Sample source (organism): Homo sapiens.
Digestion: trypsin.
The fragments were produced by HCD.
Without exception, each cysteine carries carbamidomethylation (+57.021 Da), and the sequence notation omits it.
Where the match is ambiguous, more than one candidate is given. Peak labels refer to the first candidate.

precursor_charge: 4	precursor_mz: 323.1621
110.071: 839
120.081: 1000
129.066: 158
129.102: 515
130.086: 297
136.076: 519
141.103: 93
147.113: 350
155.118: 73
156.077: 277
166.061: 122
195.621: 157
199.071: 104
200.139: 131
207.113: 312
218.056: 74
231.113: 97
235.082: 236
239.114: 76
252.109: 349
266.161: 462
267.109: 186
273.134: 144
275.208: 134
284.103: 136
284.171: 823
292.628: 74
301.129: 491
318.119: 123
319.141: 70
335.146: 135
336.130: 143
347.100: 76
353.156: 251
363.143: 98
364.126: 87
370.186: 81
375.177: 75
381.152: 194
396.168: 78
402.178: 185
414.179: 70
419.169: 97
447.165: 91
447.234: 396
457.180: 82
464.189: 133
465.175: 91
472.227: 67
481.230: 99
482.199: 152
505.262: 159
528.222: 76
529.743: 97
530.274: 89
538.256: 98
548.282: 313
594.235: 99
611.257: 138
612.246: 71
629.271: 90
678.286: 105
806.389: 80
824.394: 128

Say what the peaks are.
imm. H 110.07, imm. F 120.08, y(1)-H2O 129.10, y(1)-NH3 130.09, imm. Y 136.08, y(1) 147.11, int. HE-CO 239.11, int. NH 252.11, y(2)-H2O 266.16, int. HE 267.11, int. YH-CO 273.13, y(2) 284.17, int. YH 301.13, int. TNH-H2O 335.15, int. TNH 353.16, int. NHE-H2O 363.14, int. NHE 381.15, int. HEF-H2O 396.17, int. TYH 402.18, int. HEF 414.18, y(3) 447.23, y(7)-H2O 2+ 472.23, y(7) 2+ 481.23, int. TNHE 482.20, int. NHEF 528.22, y(8)-NH3 2+ 529.74, y(4)-H2O 530.27, y(8) 2+ 538.26, y(4) 548.28, y(6)-H2O 806.39, y(6) 824.39

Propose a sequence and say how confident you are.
{"LTNHEFTYHK": "firm, 99%"}

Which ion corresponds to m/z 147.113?
The ion y(1) gives the peak at m/z 147.113; it corresponds to the last residue (K), charge 1+.